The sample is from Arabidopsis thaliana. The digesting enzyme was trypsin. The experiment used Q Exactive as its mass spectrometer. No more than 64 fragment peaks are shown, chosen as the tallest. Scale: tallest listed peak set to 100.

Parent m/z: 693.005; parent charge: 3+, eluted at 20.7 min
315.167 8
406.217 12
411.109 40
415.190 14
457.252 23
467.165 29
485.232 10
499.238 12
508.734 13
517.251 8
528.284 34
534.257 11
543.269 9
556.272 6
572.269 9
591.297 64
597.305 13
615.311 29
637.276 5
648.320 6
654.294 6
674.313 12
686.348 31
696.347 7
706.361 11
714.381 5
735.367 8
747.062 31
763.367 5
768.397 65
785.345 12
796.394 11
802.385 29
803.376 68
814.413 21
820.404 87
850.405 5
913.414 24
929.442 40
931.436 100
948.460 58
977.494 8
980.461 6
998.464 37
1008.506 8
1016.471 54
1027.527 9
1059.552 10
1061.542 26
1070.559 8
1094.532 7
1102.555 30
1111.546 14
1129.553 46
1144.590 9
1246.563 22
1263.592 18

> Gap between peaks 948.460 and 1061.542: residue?
That is a gap of 113.082, so it matches leucine or isoleucine (L/I) (residue mass 113.084).

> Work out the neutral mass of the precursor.
2075.993 Da, i.e. (m/z − 1.00728) × 3.

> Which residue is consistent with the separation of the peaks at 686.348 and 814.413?
It works out to 128.065, which fits glutamine (Q) (residue mass 128.059).

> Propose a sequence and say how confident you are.
1. AKDAAASAQDSLQQTGQQMK: 99%

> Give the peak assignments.
931.436 y(8)-17, 820.404 y(7), 803.376 y(7)-17, 591.297 y(5), 948.460 y(8), 1016.471 b(11), 1129.553 b(12), 929.442 b(10), 998.464 b(11)-18, 528.284 b(6), 686.348 b(8), 802.385 y(7)-18, 615.311 b(7), 1061.542 y(9), 1246.563 y(11)-17, 814.413 b(9), 1263.592 y(11), 1111.546 b(12)-18, 508.734 b(11)^2, 597.305 b(7)-18, 406.217 y(3), 796.394 b(9)-18, 517.251 y(4)-17, 315.167 b(3), 556.272 b(12)-18^2, 763.367 b(16)-18^2

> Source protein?
(thale cress) hypothetical protein (AT9943_LOCUS9901, A0A7G2EF84), residues 48 to 67; the same sequence is also encoded elsewhere (other genes: 1).

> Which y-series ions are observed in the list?
y3, y5, y7, y8, y9 and y11.

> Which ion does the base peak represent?
The peak at m/z 931.436 is the ion y(8)-17, which here means the last 8 residues (QQTGQQMK), charge 1+ after loss of ammonia.

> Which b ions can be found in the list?
b3, b6, b7, b8, b9, b10, b11 and b12.